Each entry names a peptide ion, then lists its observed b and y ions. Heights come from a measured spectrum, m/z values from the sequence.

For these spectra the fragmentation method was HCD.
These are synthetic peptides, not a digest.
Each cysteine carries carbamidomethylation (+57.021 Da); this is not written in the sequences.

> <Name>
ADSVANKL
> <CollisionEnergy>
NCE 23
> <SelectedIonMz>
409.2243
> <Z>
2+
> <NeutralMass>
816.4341
| ProductMz | I(rel) | annotation |
| --- | --- | --- |
| 132.102 | 7 | y1 |
| 187.071 | 49 | b2 |
| 260.197 | 10 | y2 |
| 272.676 | 1 | y5^2+ |
| 274.103 | 18 | b3 |
| 316.192 | 8 | y6^2+ |
| 343.677 | 1 | b7^2+ |
| 373.172 | 4 | b4 |
| 373.706 | 2 | y7^2+ |
| 374.240 | 13 | y3 |
| 444.209 | 2 | b5 |
| 445.277 | 100 | y4 |
| 544.345 | 24 | y5 |
| 558.252 | 1 | b6 |
| 631.377 | 80 | y6 |
| 686.347 | 3 | b7 |
| 746.404 | 18 | y7 |

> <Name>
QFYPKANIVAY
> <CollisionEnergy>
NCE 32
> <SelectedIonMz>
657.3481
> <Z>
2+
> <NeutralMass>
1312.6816
| ProductMz | I(rel) | annotation |
| --- | --- | --- |
| 182.081 | 100 | y1 |
| 253.118 | 55 | y2 |
| 276.134 | 22 | b2 |
| 352.187 | 3 | y3 |
| 425.216 | 3 | b7^2+ |
| 439.198 | 18 | b3 |
| 481.758 | 2 | b8^2+ |
| 536.250 | 2 | b4 |
| 735.382 | 10 | b6 |
| 849.425 | 17 | b7 |
| 875.499 | 14 | y8 |
| 962.509 | 20 | b8 |
| 1038.562 | 9 | y9 |
| 1061.578 | 4 | b9 |

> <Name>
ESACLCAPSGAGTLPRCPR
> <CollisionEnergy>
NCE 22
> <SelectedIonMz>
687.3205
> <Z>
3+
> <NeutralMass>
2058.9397
| ProductMz | I(rel) | annotation |
| --- | --- | --- |
| 217.082 | 2 | b2 |
| 272.172 | 1 | y2 |
| 288.119 | 2 | b3 |
| 448.150 | 5 | b4 |
| 478.758 | 1 | y8^2+ |
| 542.788 | 1 | y10^2+ |
| 561.234 | 6 | b5 |
| 586.304 | 1 | y11^2+ |
| 634.830 | 68 | y12^2+ |
| 670.349 | 54 | y13^2+ |
| 721.264 | 3 | b6 |
| 750.364 | 100 | y14^2+ |
| 792.302 | 3 | b7 |
| 806.906 | 38 | y15^2+ |
| 886.921 | 12 | y16^2+ |
| 922.440 | 6 | y17^2+ |
| 965.956 | 1 | y18^2+ |

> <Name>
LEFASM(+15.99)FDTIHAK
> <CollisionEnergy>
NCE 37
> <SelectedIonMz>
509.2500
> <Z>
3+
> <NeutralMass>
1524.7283
| ProductMz | I(rel) | annotation |
| --- | --- | --- |
| 147.113 | 16 | y1 |
| 218.150 | 42 | y2 |
| 243.134 | 73 | b2 |
| 285.174 | 2 | y5^2+ |
| 355.209 | 100 | y3 |
| 390.202 | 8 | b3 |
| 416.222 | 4 | y7^2+ |
| 461.239 | 3 | b4 |
| 468.293 | 17 | y4 |
| 489.739 | 10 | y8^2+ |
| 533.255 | 11 | y9^2+ |
| 548.271 | 2 | b5 |
| 568.774 | 5 | y10^2+ |
| 569.341 | 39 | y5 |
| 684.367 | 47 | y6 |
| 695.307 | 1 | b6 |
| 831.436 | 67 | y7 |
| 978.471 | 7 | y8 |
| 1065.503 | 12 | y9 |
| 1136.541 | 6 | y10 |

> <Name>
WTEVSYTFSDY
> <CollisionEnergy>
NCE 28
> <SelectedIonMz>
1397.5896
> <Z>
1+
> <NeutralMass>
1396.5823
| ProductMz | I(rel) | annotation |
| --- | --- | --- |
| 182.081 | 12 | y1 |
| 288.134 | 33 | b2 |
| 297.108 | 21 | y2 |
| 384.140 | 35 | y3 |
| 417.177 | 100 | b3 |
| 516.245 | 72 | b4 |
| 531.209 | 42 | y4 |
| 603.277 | 46 | b5 |
| 632.256 | 48 | y5 |
| 766.341 | 54 | b6 |
| 795.320 | 44 | y6 |
| 867.388 | 40 | b7 |
| 882.352 | 32 | y7 |
| 981.420 | 13 | y8 |
| 1014.457 | 30 | b8 |
| 1101.489 | 15 | b9 |
| 1110.463 | 11 | y9 |
| 1216.516 | 26 | b10 |

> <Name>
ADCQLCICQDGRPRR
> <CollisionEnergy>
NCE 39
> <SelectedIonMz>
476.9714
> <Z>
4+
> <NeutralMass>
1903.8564
| ProductMz | I(rel) | annotation |
| --- | --- | --- |
| 175.119 | 100 | y1 |
| 187.071 | 23 | b2 |
| 321.201 | 27 | y5^2+ |
| 347.102 | 11 | b3 |
| 378.715 | 6 | y6^2+ |
| 428.273 | 5 | y3 |
| 442.744 | 10 | y7^2+ |
| 475.161 | 5 | b4 |
| 477.575 | 10 | y11^3+ |
| 522.759 | 25 | y8^2+ |
| 579.301 | 21 | y9^2+ |
| 659.317 | 16 | y10^2+ |
| 715.859 | 6 | y11^2+ |